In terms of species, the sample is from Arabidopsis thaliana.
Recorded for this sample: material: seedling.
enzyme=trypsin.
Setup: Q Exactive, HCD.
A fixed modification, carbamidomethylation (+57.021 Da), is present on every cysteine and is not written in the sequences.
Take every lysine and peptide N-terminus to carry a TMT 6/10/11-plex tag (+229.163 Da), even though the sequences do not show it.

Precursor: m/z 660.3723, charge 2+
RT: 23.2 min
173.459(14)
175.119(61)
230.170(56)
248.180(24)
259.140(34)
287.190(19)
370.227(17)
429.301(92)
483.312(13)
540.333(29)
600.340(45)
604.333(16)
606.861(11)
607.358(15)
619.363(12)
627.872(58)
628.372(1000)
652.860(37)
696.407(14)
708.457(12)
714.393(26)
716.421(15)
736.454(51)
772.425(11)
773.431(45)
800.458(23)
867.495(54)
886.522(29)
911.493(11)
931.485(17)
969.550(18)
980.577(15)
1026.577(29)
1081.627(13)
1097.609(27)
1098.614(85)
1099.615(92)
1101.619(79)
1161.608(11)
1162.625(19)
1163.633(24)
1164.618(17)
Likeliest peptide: GM[Oxidation]IGPVMITR (confidence 90%)
Modified residues: oxidation on M2; Calculated monoisotopic mass: 1318.7304 Da; Error: -0.3 ppm; Matched intensity: 68%; Cleavages seen: 8 of 9; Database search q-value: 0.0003; Neutral mass: 1318.730 Da
Explained peaks:
| m/z | ion |
|---|---|
| 628.372 | p-CH4SO^2+ |
| 175.119 | y1 |
| 230.170 | intact tag |
| 867.495 | b7-CH4SO |
| 736.454 | b6-CH4SO |
| 773.431 | y7 |
| 259.140 | y2-NH3 |
| 540.333 | b4-CH4SO |
| 886.522 | y8 |
| 1026.577 | b8-H2O |
| 800.458 | b6 |
| 287.190 | b1 |
| 969.550 | y9-CH4SO |
| 931.485 | b7 |
| 370.227 | b2-CH4SO |
| 604.333 | b4 |
| 980.577 | b8-CH4SO |
| 716.421 | y6 |
| 483.312 | b3-CH4SO |
| 1081.627 | b9-CH4SO |
| 619.363 | y5 |